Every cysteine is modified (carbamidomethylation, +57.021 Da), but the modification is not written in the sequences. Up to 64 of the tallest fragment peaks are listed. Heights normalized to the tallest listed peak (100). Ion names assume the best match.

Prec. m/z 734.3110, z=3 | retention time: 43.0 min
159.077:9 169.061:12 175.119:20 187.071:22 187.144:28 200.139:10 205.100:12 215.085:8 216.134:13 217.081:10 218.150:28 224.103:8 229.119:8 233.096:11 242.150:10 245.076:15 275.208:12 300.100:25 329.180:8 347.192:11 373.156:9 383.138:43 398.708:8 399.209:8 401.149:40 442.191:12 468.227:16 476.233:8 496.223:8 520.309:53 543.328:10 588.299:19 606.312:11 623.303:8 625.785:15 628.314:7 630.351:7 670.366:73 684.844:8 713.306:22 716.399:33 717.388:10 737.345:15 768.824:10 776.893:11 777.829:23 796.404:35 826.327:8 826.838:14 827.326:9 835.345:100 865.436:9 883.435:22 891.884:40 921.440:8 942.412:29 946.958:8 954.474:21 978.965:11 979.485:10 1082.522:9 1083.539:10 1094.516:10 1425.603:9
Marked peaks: 218.150 y(2) +AK, 347.192 y(3) +E, 476.233 y(4) +E, 623.303 y(5) +F, 737.345 y(6) +N, 865.436 y(7) +K, 979.485 y(8) +N, 1094.516 y(9) +D, 1425.603 y(12) +SDE, 713.306 y(12) 2+, 777.829 y(13) 2+ +E, 835.345 y(14) 2+ +D, 891.884 y(15) 2+ +I, 942.412 y(16) 2+ +T, 187.071 b(2) +EG, 200.139 y(2)-H2O, 329.180 y(3)-H2O, 768.824 y(13)-H2O 2+, 826.327 y(14)-H2O 2+, 826.838 y(14)-NH3 2+, 169.061 b(2)-H2O, 300.100 b(3)-H2O, 401.149 b(4)-H2O, 159.077 a(2), 205.100 internal-MT-CO, 215.085 internal-MT-H2O, 217.081 internal-ES, 229.119 internal-ID, 233.096 internal-MT, 245.076 internal-DE
What it could be:
* EGMTIDESDEDNKNFEEAK, probability 0.99
Formula: C89H137N23O40S
Calculated mass: 2199.9114 Da
Mass error: -0.1 ppm
Explained intensity: 48%
Protein match: Heat shock protein 90 (HSP2, D7FJU9)
Protein's organism: Ectocarpus siliculosus
Precursor neutral mass: 2199.911 Da

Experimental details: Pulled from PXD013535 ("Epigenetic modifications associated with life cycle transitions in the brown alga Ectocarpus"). This sample is of Ectocarpus siliculosus origin. Proteins were cut into peptides with trypsin. Acquired on Q Exactive HF-X with HCD.